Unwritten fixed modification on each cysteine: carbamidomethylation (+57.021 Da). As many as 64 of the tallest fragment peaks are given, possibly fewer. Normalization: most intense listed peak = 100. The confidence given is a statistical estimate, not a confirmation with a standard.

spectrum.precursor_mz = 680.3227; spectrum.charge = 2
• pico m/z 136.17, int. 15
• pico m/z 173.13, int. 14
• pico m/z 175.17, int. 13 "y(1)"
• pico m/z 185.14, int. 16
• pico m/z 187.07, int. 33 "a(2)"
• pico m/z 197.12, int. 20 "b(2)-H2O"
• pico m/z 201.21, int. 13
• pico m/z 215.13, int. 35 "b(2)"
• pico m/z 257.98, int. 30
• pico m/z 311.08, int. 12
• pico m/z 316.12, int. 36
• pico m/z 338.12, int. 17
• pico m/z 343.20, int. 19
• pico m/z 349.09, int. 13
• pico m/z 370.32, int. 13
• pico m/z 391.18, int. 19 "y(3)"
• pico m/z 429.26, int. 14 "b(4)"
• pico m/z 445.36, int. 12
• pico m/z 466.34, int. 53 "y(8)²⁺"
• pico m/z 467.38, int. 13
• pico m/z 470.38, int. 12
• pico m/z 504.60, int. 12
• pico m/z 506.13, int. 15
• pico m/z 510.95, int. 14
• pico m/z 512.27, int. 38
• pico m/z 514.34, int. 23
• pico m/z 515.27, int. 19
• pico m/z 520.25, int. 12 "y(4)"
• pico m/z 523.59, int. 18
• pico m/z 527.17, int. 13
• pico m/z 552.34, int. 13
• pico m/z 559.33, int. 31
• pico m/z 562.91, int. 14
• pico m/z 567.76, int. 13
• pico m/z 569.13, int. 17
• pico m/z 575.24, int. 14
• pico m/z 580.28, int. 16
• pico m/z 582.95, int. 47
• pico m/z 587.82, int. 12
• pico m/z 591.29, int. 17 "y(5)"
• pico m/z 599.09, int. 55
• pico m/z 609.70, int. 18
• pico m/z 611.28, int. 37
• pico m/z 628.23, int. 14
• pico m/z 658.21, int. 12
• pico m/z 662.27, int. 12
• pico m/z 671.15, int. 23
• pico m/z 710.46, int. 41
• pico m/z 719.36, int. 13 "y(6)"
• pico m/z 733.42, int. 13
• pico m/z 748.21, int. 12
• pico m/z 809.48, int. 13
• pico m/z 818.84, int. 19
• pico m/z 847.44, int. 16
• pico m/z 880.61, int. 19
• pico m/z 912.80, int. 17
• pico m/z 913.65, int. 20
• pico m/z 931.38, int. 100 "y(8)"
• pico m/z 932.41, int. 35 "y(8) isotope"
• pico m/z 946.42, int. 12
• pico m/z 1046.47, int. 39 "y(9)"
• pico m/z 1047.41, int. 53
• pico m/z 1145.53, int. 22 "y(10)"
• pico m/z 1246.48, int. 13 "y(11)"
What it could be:
1. ITVDPDQAESER [0.99]
PTMs: none
Formula: C55H90N16O24
Share of listed intensity explained: 31%
Cleavages seen: 9 of 11
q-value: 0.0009
Precursor neutral mass: 1358.631 Da
Order not shown by the fragments: P5-D6, S10-E11

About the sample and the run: The proteins had been digested by trypsin. How were the spectra acquired? On Orbitrap Fusion, using HCD. The fragment scans are low resolution (about ±0.5 m/z).